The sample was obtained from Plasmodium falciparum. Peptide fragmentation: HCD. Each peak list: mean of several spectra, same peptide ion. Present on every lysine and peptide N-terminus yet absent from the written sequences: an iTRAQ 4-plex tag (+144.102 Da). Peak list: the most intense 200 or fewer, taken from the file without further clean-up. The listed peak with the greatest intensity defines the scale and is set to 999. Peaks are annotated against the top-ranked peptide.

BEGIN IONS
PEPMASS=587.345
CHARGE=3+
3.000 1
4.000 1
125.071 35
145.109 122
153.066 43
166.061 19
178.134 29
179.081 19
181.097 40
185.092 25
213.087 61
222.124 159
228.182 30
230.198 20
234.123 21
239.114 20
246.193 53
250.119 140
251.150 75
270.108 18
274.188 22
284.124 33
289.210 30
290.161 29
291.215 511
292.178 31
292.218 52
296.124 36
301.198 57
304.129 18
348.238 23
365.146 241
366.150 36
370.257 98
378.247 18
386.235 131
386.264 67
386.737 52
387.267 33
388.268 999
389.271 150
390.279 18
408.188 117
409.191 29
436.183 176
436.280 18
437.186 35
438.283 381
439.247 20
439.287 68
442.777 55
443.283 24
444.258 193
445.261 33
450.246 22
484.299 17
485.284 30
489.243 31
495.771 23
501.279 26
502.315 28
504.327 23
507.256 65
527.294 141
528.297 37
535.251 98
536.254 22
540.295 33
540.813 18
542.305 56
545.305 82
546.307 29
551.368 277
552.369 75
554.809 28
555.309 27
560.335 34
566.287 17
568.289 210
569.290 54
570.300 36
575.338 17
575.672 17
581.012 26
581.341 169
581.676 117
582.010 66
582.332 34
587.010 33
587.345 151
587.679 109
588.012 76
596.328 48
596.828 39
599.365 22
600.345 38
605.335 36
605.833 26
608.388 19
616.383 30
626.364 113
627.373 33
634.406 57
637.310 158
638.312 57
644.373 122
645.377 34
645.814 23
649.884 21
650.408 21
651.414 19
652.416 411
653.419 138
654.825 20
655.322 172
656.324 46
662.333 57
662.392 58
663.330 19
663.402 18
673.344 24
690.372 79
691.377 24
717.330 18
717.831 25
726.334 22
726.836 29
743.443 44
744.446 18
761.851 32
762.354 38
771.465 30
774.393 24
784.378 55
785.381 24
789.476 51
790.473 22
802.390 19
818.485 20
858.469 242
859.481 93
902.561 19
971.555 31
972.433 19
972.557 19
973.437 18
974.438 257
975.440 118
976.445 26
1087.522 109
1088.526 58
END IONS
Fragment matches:
ion	m/z
y1+ +K	291.215
y2+ +F	438.283
y3+ +I	551.368
y4+ +T	652.416
y5+ +H	789.476
y6+ +L	902.561
b3+ +IAD	444.258
b4+ +T	545.305
b5+ +V	644.373
b6+ +V	743.443
b7+ +D	858.469
b8+ +L	971.555
b9++ +H	554.809
b10++ +T	605.335
y1-NH3+	274.188
y4-H2O+	634.406
y5-H2O+	771.465
y5-H2O++	386.235
y6-H2O++	442.777
y9-H2O++	599.365
y10-H2O++	649.884
b4-H2O+	527.294
b5-H2O+	626.364
b10-H2O++	596.328
a1+	230.198
a5+	616.383
p-H2O+++	581.341
p+++	587.345
cleaved tag	145.109
y1+ M+1	292.218
y5-H2O++ M+1	386.737
y2+ M+1	439.287
y6-H2O++ M+1	443.283
b3+ M+1	445.261
b4-H2O+ M+1	528.297
b4+ M+1	546.307
y3+ M+1	552.369
b9++ M+1	555.309
p-H2O+++ M+1	581.676
p-H2O+++ M+2	582.010
p+++ M+1	587.679
p+++ M+2	588.012
b10-H2O++ M+1	596.828
b10++ M+1	605.833
b5-H2O+ M+1	627.373
b5+ M+1	645.377
y4+ M+1	653.419
b6+ M+1	744.446
y5+ M+1	790.473
b7+ M+1	859.481
b8+ M+1	972.557
Best match: IADTVVDLHTIFK (prob. 99%)
Mods: only the fixed ones
Chemical formula: C76[13C]6H134N18[15N]2O22
Theoretical neutral mass: 1759.0124 Da
Bond coverage: 10 of 12